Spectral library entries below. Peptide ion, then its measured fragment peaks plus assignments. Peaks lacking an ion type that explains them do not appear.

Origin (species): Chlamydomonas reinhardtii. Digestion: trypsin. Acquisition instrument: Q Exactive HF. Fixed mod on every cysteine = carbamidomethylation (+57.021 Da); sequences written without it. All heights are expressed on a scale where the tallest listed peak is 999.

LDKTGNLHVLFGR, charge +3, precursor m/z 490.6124
{110.071, 124} imm H
{120.081, 104} imm F
{175.119, 280} y1
{379.208, 197} y3
{481.251, 91} b9-NH3^2+
{492.291, 564} y4
{591.360, 999} y5
{621.366, 119} y11^2+
{728.421, 930} y6
{1012.564, 257} y9
{1113.619, 578} y10
Estimated confidence: confident

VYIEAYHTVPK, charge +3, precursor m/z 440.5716
{110.072, 150} imm H
{129.102, 339} y1-H2O
{130.086, 94} y1-NH3
{136.076, 915} imm Y
{147.112, 134} y1
{226.155, 91} y2-H2O
{235.144, 588} a2
{244.165, 584} y2
{263.139, 82} b2
{338.181, 105} internal-HTV
{372.168, 101} internal-AYH
{444.281, 169} y4
{463.738, 203} y8-H2O^2+
{472.743, 178} y8^2+
{473.214, 250} internal-AYHT
{581.342, 254} y5
{744.395, 258} y6
{815.440, 549} y7
{926.471, 433} y8-H2O
{944.481, 999} y8
Estimated confidence: confident

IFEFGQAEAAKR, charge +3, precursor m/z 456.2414
{120.081, 237} imm F
{175.119, 170} y1
{186.088, 36} internal-GQ
{233.165, 130} a2
{249.123, 212} internal-FE-CO
{259.107, 44} internal-FE-H2O
{277.118, 116} internal-FE
{333.155, 45} internal-FGQ
{445.288, 248} y4
{574.331, 382} y5
{645.365, 850} y6
{756.401, 118} y7-NH3
{773.422, 312} y7
{830.450, 999} y8
{977.517, 763} y9
Estimated confidence: confident

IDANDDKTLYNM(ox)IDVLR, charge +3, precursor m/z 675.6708
{136.076, 102} imm Y
{175.119, 220} y1
{201.123, 154} a2
{229.118, 210} b2
{288.204, 97} y2
{387.271, 199} y3
{502.297, 511} y4
{615.387, 206} y5
{876.454, 404} y7
{975.523, 749} y8-CH4SO
{1039.524, 999} y8
{1189.661, 852} y10-CH4SO
Estimated confidence: confident